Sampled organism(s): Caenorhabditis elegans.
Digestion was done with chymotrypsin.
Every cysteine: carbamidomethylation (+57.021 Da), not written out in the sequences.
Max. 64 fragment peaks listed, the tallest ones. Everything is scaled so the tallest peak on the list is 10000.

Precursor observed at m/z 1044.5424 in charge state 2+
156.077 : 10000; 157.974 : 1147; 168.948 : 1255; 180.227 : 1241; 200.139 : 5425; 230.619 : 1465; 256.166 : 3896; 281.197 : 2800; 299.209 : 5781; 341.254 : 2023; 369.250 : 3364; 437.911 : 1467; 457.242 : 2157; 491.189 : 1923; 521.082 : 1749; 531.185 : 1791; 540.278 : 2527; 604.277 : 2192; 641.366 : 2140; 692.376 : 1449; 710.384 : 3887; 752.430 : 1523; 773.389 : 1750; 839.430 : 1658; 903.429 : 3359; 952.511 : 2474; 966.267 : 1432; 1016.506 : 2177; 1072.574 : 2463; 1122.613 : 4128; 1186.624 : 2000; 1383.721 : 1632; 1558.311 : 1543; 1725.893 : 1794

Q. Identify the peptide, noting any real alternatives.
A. AKVINDNFGIIEGLM[Oxidation]TTVH [0.99]

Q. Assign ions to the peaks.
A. 156.077: y1, 457.242: y4, 604.277: y5, 903.429: y8, 1016.506: y9, 1186.624: y11, 200.139: b2, 299.209: b3, 641.366: b6, 1072.574: b10, 540.278: y5-64, 710.384: y7-64, 839.430: y8-64, 952.511: y9-64, 1122.613: y11-64, 1725.893: y16-64, 281.197: b3-18, 341.254: internal KVI, 491.189: internal NDNF

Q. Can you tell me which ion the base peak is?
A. The ion at m/z 156.077 is y1, corresponding to the last residue (H), charge 1+.

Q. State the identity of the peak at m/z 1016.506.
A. For m/z 1016.506, the assignment is y9: the last 9 residues (IEGLMTTVH), charge 1+.

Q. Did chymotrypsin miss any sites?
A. The enzyme failed to cut after F8 and L14, giving a count of 2.

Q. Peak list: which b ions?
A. b2, b3, b6 and b10.